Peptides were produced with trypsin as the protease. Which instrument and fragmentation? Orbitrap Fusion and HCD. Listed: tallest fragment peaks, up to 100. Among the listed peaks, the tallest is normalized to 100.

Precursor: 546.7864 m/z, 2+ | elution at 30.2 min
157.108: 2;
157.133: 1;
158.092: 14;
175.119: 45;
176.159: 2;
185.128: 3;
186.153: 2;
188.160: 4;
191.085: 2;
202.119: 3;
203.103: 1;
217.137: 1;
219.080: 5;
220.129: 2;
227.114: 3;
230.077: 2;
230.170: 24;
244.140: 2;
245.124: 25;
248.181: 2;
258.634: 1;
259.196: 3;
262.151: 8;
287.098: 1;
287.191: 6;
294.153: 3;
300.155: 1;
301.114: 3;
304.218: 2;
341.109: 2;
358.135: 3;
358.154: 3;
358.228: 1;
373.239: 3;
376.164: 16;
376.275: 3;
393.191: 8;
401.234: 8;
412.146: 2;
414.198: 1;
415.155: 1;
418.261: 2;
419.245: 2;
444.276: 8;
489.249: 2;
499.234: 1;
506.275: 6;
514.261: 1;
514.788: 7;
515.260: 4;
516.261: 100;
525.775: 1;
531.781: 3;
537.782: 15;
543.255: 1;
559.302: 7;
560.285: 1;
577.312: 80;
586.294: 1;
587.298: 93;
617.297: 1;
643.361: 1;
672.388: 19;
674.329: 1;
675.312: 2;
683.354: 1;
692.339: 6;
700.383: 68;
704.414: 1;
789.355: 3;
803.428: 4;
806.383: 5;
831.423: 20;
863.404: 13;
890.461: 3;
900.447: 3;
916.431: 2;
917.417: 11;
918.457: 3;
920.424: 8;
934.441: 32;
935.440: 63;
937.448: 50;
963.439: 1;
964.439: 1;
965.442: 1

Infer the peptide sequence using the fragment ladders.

The precursor at m/z 546.7864, charge 2+, has a neutral mass of 1091.558 Da.

Beginning at water plus a proton (19.018), read the y ions from the C-terminus:
y1 175.119: +156.101 = R
y2 262.151: +87.032 = S
y3 393.191: +131.040 = M
y4 506.275: +113.084 = L/I
y5 577.312: +71.037 = A
y6 692.339: +115.027 = D
y7 806.383: +114.044 = N
Gap from the last y ion to MH+: 286.18 = G with the terminal +229.16

b series, reading in from the N-terminus, initial value a proton (1.007):
b1 287.191: +286.184 = G with the terminal +229.16
b2 401.234: +114.043 = N
b3 516.261: +115.027 = D
b4 587.298: +71.037 = A
b5 700.383: +113.085 = L/I
b6 831.423: +131.040 = M
b7 918.457: +87.034 = S
Difference between MH+ less water and the last b ion: 156.10 = R

Peptide match (tmt)-GNDAIMSR; calc. mass 1091.560 Da. The masses do not tell L from I, so that choice is not read from the ladders.

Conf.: 99%
Labelled peaks:
157.108 → y1-18
157.133 → internal AI-28
158.092 → y1-17
175.119 → y1
185.128 → internal AI
191.085 → internal MS-28
219.080 → internal MS
230.077 → internal ND
230.170 → tag ion
244.140 → y2-18
245.124 → y2-17
259.196 → a1
262.151 → y2
287.191 → b1
300.155 → internal DAI
301.114 → internal NDA
373.239 → a2
376.164 → y3-17
393.191 → y3
401.234 → b2
414.198 → internal NDAI
489.249 → y4-17
499.234 → b3-17
506.275 → y4
516.261 → b3
537.782 → parent-18(2+)
559.302 → y5-18
560.285 → y5-17
577.312 → y5
587.298 → b4
672.388 → a5
674.329 → y6-18
675.312 → y6-17
683.354 → b5-17
692.339 → y6
700.383 → b5
789.355 → y7-17
803.428 → a6
806.383 → y7
831.423 → b6
890.461 → a7
900.447 → b7-18
918.457 → b7